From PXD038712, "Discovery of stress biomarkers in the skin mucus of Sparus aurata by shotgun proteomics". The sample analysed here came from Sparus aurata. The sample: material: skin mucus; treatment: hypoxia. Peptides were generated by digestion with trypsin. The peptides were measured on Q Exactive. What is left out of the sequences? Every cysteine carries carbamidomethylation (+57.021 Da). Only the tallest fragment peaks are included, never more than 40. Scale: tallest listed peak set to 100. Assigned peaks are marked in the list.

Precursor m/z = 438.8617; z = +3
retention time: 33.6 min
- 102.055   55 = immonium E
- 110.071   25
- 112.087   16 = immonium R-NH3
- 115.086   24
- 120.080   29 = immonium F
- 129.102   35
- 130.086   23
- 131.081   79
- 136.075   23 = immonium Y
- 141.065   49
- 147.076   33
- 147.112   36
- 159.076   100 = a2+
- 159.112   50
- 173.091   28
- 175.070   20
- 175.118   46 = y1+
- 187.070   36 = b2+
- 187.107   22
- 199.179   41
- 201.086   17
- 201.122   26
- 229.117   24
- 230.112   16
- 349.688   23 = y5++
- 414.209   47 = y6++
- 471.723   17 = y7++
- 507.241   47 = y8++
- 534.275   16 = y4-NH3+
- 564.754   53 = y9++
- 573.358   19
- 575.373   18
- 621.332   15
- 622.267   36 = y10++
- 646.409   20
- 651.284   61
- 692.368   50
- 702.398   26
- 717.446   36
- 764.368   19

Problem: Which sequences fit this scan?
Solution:
  ADDADEFGYRR | high, 99%

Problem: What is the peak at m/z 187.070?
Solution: The peak at m/z 187.070 comes from b2+, that is, the first 2 residues (AD), charge 1+.

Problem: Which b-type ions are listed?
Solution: b2.

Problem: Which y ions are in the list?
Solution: y1, y5, y6, y7, y8, y9 and y10.